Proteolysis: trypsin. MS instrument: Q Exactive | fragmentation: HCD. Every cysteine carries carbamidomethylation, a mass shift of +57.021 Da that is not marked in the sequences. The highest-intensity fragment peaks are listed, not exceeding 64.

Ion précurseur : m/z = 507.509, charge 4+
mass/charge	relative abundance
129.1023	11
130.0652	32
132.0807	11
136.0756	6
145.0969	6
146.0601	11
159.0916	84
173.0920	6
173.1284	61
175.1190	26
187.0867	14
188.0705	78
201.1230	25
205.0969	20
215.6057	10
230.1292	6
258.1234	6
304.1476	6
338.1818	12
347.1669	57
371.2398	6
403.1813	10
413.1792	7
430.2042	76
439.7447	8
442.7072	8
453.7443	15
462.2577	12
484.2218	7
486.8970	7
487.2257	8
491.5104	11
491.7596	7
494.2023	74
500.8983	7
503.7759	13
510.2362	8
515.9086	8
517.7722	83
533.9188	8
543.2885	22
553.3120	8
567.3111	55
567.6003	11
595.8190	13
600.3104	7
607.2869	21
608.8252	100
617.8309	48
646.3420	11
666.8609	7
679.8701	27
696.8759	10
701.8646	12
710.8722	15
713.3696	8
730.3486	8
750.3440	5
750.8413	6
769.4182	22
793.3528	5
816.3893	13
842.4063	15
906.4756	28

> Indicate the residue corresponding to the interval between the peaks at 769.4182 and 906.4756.
Between the peaks lies a gap of 137.0574, matching histidine (H), for which the residue mass is 137.0589.

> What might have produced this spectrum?
#1 TLRPETAHQVTWLM[+15.9949]GDR [very strong]

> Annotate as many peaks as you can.
y1	175.12
y3	347.17
y4	494.20
y5	607.29
y5²⁺	304.15
b3	371.24
b7	769.42
b8	906.48
b8²⁺	453.74
b9²⁺	517.77
b10²⁺	567.31
b11²⁺	617.83
b12²⁺	710.87
y4-CH4SO	430.20
y5-CH4SO	543.29
b11-H2O²⁺	608.83
b12-H2O²⁺	701.86
parent-CH4SO⁴⁺	491.51
internal TA-CO	145.10
internal TA	173.09
internal VT-CO	173.13
internal VT	201.12
imm W	159.09
parent-CH4SO⁴⁺+i	491.76

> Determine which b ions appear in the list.
b3, b7, b8, b9, b10, b11 and b12.

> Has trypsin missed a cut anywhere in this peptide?
Zero missed sites.

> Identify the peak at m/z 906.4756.
Ion: b8. m/z: 906.4756. Corresponds to the first 8 residues (TLRPETAH), charge 1+.